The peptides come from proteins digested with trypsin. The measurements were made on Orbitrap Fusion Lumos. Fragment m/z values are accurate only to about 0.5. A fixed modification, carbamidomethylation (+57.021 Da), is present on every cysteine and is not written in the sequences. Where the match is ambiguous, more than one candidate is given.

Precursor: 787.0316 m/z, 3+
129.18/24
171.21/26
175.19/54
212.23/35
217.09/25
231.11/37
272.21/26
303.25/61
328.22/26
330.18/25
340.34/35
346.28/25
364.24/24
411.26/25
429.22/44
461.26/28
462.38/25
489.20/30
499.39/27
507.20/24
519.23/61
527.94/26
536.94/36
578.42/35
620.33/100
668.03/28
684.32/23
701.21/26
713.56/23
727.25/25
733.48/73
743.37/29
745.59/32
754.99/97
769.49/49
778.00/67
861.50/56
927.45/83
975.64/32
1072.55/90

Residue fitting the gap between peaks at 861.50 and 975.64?
Spacing 114.14 -> asparagine (N), residue mass 114.04.

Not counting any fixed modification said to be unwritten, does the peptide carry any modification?
Yes, the peptide has oxidation on M12.

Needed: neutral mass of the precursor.
Multiplying (m/z − 1.00728) by 3 gives a neutral mass of 2358.073 Da.

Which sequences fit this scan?
TPTEPSAGGEVM[+15.9949]NPNQLTSEQR (prob. 99%)

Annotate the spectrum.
{"171.21": "a2", "175.19": "y1", "272.21": "a3", "303.25": "y2", "411.26": "b4-H2O", "429.22": "b4", "519.23": "y4", "536.94": "y9 2+", "578.42": "b12-H2O 2+", "620.33": "y5", "684.32": "b7", "733.48": "y6", "861.50": "y7", "927.45": "b10", "975.64": "y8", "1072.55": "y9"}